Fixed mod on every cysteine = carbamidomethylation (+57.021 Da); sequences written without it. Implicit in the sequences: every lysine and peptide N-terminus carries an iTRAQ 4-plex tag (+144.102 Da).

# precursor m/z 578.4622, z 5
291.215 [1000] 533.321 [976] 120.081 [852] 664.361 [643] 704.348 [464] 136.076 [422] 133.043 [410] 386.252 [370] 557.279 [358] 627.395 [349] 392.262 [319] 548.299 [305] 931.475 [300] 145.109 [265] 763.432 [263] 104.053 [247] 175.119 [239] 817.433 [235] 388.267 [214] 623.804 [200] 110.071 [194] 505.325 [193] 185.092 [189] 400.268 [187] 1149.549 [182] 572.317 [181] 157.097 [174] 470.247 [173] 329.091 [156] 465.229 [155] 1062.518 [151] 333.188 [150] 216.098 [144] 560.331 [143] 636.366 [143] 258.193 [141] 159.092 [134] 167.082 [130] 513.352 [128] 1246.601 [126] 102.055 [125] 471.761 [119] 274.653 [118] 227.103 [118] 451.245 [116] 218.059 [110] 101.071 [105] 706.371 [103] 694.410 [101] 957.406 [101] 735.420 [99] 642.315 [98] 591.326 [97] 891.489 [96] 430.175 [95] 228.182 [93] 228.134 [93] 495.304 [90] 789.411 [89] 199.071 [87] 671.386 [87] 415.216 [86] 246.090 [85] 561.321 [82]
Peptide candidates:
  LQFMVQGCENMCPSMNLFSHGTR 99%
Calculated mass: 2887.2818 Da; Explained intensity: 61%; Backbone bonds with an ion: 16 of 22; Protein match: Acrosomal protein SP-10 (Acrv1, P50289); Location: 224-246; Taxon: Mus musculus; Precursor neutral mass: 2887.275 Da
What each peak is:
ion	m/z
y1	175.119
y3	333.188
y4	470.247
y5	557.279
y6	704.348
y7	817.433
y8	931.475
y9	1062.518
y10	1149.549
y11	1246.601
y11²⁺	623.804
b1	258.193
b2	386.252
b3	533.321
b4	664.361
b5	763.432
b6	891.489
a3	505.325
a4	636.366
int. PS-CO	157.097
int. PS-H2O	167.082
int. PS	185.092
int. GC	218.059
int. VQ	228.134
int. NM	246.090
int. PSMN	430.175
Imm-Q	101.071
Imm-E	102.055
Imm-M	104.053
Imm-H	110.071
Imm-F	120.081
Imm-C(cam)	133.043
tag ion	145.109

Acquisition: Source organism: Mus musculus. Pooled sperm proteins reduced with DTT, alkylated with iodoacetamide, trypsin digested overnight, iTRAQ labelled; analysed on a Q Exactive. The sample: material: sperm; itraq mix: Cmtm4 knockout and wild type. Proteins were proteolysed with trypsin. MS/MS acquired on Q Exactive.